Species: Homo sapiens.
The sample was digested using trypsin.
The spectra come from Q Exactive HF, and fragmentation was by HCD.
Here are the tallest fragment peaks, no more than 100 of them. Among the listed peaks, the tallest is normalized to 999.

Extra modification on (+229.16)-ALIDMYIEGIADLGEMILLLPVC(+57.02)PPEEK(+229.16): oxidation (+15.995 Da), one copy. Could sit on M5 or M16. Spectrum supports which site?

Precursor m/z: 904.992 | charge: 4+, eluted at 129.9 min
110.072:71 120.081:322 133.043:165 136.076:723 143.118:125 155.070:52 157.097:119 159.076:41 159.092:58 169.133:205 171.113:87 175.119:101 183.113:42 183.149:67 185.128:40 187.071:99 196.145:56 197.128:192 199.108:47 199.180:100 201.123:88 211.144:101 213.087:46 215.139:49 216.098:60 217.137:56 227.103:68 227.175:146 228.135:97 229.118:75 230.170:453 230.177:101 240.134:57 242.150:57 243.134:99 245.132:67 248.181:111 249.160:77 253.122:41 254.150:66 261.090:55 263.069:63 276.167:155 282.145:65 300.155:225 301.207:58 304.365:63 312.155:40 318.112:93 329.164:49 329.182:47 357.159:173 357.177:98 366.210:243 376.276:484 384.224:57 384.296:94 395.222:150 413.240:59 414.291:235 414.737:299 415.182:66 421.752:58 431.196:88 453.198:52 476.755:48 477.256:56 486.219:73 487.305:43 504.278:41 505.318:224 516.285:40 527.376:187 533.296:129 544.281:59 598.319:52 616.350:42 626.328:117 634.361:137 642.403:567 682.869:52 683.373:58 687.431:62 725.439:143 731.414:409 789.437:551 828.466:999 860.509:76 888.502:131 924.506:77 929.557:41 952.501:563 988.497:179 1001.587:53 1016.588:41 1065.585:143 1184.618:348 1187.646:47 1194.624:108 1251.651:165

Answer: M5 ((+229.16)-ALIDM(+15.99)YIEGIADLGEMILLLPVC(+57.02)PPEEK(+229.16)). There is a fit between b5 at 789.437, b6 at 952.501 and b9 at 1251.651 and M5, and none between b5 at 789.437, b6 at 952.501 and b9 at 1251.651 and M16.

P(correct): 99%
Labelled peaks: 133.043 [imm(C(cam))], 136.076 [imm(Y)], 143.118 [internal GI-CO], 159.076 [internal EG-CO], 169.133 [internal PV-CO], 171.113 [internal GI], 183.149 [internal LP-CO], 185.128 [internal IA], 187.071 [internal EG], 197.128 [internal PV], 199.108 [internal PE-CO], 199.180 [internal LI-CO], 201.123 [internal ID-CO], 211.144 [internal LP], 215.139 [internal IE-CO], 217.137 [internal MI-CO], 227.103 [internal PE], 227.175 [internal LI], 229.118 [internal ID], 230.170 [cleaved tag], 242.150 [internal GIA], 243.134 [internal IE], 245.132 [internal MI], 261.090 [internal EM], 263.069 [internal DM(+15.99)], 282.145 [internal IEG-H2O], 300.155 [internal IEG], 301.207 [b1], 318.112 [internal GEM], 357.159 [internal PVC(+57.02)], 357.177 [internal GIAD], 366.210 [y4++], 376.276 [y1], 413.240 [internal IEGI], 414.291 [b2], 414.737 [y5++], 415.182 [internal DLGE], 431.196 [internal LGEM], 453.198 [internal PPEE], 487.305 [y2-H2O], 505.318 [y2], 527.376 [b3], 544.281 [y7++], 616.350 [y3-H2O], 634.361 [y3], 642.403 [b4], 725.439 [b5-CH4SO], 731.414 [y4], 789.437 [b5], 828.466 [y5], 888.502 [b6-CH4SO], 924.506 [a6], 952.501 [b6], 988.497 [y6], 1001.587 [b7-CH4SO], 1065.585 [b7], 1184.618 [y8], 1187.646 [b9-CH4SO], 1194.624 [b8], 1251.651 [b9]